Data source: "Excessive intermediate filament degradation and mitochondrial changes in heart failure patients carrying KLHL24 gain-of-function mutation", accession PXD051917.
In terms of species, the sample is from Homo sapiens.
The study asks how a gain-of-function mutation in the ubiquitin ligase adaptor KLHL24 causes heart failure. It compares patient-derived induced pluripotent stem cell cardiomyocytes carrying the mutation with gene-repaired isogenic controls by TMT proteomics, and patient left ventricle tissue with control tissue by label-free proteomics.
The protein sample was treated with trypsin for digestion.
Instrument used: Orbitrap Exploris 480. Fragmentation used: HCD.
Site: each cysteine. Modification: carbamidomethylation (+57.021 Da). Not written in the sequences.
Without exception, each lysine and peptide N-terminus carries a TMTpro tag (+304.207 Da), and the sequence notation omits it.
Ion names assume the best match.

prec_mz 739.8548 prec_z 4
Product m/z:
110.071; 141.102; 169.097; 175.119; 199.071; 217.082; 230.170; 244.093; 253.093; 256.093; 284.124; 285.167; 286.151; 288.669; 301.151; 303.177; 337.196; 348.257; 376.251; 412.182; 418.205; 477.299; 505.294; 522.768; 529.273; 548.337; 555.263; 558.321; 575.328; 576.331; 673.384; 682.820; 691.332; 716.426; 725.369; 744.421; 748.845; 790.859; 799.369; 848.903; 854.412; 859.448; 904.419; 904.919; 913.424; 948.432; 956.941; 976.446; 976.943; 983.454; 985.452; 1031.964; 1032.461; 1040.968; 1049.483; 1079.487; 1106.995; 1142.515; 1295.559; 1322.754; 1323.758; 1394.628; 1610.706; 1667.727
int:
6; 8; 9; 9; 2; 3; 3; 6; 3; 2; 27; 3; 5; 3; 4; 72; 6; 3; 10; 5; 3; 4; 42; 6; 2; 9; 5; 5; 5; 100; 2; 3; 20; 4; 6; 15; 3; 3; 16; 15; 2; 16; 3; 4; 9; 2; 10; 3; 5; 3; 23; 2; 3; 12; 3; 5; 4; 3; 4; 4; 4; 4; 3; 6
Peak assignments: y1 (175.119), y2 (303.177), y3 (418.205), y4 (555.263), y6 (725.369), y7 (854.412), y8 (983.454), y11++ (691.332), y12++ (748.845), y13++ (799.369), y14++ (848.903), y15++ (913.424), y16++ (956.941), y17++ (985.452), y18++ (1049.483), y19++ (1106.995), y20++ (1142.515), b1 (376.251), b2 (505.294), b3 (576.331), b4 (673.384), b5 (744.421), b6 (859.448), y2-H2O (285.167), y2-NH3 (286.151), y11-NH3++ (682.820), y13-NH3++ (790.859), y15-H2O++ (904.419), y15-NH3++ (904.919), y16-NH3++ (948.432), y17-H2O++ (976.446), y17-NH3++ (976.943), y18-NH3++ (1040.968), b3-H2O (558.321), a1 (348.257), a2 (477.299), a3 (548.337), a5 (716.426), AP-CO internal (141.102), AP internal (169.097), SE-H2O internal (199.071), SE internal (217.082), DQ internal (244.093), HD internal (253.093), PAD internal (284.124), PADQ internal (412.182), imm H (110.071)
Peptide call: AEAPADQGSEVTDNQREEAVHDQR
Reliability: 0.99
Competing matches: n/a
PTMs: only the fixed ones
Elemental formula: C113[13C]7H191N37[15N]2O48
Precursor mass error: +0.7 ppm
Bond coverage: 20 of 23
Taxon: Homo sapiens
Measured neutral mass: 2955.390 Da
Order not fixed by the main ion series: N14-R16, A19-V20